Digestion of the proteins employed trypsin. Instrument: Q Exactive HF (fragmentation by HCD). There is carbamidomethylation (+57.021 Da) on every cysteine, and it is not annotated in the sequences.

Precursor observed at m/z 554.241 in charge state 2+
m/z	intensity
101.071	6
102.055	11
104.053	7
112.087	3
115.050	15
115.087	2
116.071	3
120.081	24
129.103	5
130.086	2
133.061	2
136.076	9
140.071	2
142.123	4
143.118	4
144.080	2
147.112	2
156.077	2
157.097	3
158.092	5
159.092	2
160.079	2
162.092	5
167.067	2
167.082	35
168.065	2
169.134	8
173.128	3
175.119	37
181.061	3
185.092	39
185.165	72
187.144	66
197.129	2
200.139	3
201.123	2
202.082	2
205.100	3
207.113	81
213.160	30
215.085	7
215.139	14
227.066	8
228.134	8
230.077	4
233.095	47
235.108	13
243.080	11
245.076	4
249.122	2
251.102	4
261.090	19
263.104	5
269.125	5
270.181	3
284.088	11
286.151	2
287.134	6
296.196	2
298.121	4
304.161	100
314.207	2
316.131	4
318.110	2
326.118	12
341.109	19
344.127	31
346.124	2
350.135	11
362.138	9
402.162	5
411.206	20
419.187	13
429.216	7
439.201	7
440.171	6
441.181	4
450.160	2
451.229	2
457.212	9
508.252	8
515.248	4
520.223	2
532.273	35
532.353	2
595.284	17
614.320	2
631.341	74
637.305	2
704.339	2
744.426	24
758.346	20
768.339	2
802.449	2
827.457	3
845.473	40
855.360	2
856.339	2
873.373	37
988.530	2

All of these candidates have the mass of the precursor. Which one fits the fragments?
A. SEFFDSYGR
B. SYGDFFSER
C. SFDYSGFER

C - SFDYSGFER. The matched b and y ions number 1 for A, 3 for B and 9 for C.

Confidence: 99%
Peak labels:
y2 304.161
a2 207.113
y7 873.373
y1 175.119
immonium F 120.081
y6 758.346
y5 595.284
b2 235.108
b3 350.135
immonium E 102.055
immonium Y 136.076
y4 508.252
y2-17 287.134
y1-17 158.092
immonium R-17 112.087
y2-18 286.151
y7-18 855.360
y3 451.229